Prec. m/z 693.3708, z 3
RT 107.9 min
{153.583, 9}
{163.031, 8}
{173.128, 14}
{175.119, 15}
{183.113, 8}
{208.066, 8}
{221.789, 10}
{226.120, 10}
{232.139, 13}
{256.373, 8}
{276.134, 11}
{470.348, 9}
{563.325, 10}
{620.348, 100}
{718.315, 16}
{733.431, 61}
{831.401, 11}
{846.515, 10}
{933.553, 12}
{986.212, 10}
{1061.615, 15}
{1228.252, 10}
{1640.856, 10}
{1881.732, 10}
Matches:
- TSQMQAAISVGASILGAFLGR, probability 0.99
Monoisotopic mass: 2077.0990 Da | Matched intensity: 69% | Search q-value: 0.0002
Fragment matches:
{153.583, 9} = n/a
{163.031, 8} = n/a
{173.128, 14} = n/a
{175.119, 15} = y1+
{183.113, 8} = n/a
{208.066, 8} = n/a
{221.789, 10} = n/a
{226.120, 10} = n/a
{232.139, 13} = y2+
{256.373, 8} = n/a
{276.134, 11} = internal-GAF
{470.348, 9} = n/a
{563.325, 10} = y5+
{620.348, 100} = y6+
{718.315, 16} = b7+
{733.431, 61} = y7+
{831.401, 11} = b8+
{846.515, 10} = y8+
{933.553, 12} = y9+
{986.212, 10} = n/a
{1061.615, 15} = y11+
{1228.252, 10} = n/a
{1640.856, 10} = n/a
{1881.732, 10} = n/a

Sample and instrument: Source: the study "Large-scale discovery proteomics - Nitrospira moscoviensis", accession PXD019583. Sample: Nitrospira moscoviensis. Proteins were proteolysed with trypsin. The data come from Q Exactive.